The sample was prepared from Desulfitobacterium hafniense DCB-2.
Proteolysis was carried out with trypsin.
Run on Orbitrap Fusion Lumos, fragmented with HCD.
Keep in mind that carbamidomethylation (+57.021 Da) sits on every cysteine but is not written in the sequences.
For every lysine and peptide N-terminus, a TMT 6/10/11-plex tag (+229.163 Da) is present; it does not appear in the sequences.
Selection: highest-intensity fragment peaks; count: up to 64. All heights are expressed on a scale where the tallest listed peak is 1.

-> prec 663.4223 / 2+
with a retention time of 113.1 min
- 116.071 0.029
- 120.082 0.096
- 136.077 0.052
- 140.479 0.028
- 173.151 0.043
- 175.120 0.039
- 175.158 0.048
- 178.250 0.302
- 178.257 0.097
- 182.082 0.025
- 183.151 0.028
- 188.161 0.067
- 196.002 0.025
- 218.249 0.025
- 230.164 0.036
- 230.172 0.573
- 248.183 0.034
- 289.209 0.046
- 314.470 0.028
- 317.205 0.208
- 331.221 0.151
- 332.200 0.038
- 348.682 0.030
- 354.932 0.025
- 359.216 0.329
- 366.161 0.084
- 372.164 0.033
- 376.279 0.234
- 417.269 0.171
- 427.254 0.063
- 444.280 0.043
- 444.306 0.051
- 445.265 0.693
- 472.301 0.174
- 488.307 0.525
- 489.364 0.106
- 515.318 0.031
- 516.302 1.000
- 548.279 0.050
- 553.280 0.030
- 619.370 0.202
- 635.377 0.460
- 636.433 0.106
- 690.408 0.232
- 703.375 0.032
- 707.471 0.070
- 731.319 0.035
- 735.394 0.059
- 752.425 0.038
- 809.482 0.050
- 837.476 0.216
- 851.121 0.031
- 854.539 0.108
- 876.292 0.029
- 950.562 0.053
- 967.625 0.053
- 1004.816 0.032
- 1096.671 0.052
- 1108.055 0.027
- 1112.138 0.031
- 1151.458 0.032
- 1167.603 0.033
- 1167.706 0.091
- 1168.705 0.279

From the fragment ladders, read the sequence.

Given a precursor m/z of 663.4223 and a charge of 2+, the neutral mass equals 1324.830 Da.

y ladder from the C-terminus, baseline water + proton = 19.018:
y1 376.279: +357.261 = K(+229.16)
y2 489.364: +113.085 = L/I
y3 636.433: +147.069 = F
y4 707.471: +71.038 = A
y5 854.539: +147.068 = F
y6 967.625: +113.086 = L/I
MH+ - last y ion: 358.21 = E with the terminal +229.16

Reading from the N-terminal end, the b series starts at a proton (1.007):
b1 359.216: +358.209 = E with the terminal +229.16
b2 472.301: +113.085 = L/I
b3 619.370: +147.069 = F
b4 690.408: +71.038 = A
b5 837.476: +147.068 = F
b6 950.562: +113.086 = L/I
End of the b ladder to MH+ - H2O: 357.26 = K(+229.16)

The peptide assignment is ELFAFIK, for which the calculated mass is 1324.816 Da. Caveat: nothing in these steps tells L from I.

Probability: 0.99
Fragment annotation:
376.279  y(1)
489.364  y(2)
636.433  y(3)
707.471  y(4)
854.539  y(5)
967.625  y(6)
359.216  b(1)
472.301  b(2)
619.370  b(3)
690.408  b(4)
837.476  b(5)
950.562  b(6)
331.221  a(1)
444.306  a(2)
809.482  a(5)
332.200  int. LFA
120.082  Imm-F
230.172  tag ion